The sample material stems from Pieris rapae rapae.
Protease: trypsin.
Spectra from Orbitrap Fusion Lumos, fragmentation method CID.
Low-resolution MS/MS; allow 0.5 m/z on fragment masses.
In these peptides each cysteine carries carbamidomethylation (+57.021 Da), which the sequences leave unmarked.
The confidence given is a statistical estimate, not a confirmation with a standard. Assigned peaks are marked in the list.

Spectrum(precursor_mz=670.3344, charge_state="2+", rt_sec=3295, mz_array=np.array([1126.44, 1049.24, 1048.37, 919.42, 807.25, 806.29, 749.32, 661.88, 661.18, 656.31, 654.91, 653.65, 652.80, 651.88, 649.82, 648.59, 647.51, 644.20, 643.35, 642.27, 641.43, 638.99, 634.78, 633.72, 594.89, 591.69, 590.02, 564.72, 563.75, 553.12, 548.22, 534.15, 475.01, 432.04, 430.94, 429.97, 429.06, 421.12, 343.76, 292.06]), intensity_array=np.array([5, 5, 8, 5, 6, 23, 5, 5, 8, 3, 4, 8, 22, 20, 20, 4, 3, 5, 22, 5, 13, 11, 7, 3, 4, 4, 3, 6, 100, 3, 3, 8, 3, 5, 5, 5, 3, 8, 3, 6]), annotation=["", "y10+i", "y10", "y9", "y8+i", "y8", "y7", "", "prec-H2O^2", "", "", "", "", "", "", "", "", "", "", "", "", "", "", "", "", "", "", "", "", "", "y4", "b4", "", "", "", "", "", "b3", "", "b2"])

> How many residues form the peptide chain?
Length: 12 residues.

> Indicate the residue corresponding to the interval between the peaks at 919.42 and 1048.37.
gap=128.95; residue=glutamate (E); residue mass=129.04

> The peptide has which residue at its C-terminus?
Arginine, R.

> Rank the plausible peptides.
YQEIGGGSPIYR
Confidence in the match: near certain

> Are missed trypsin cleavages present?
Missed sites: 0.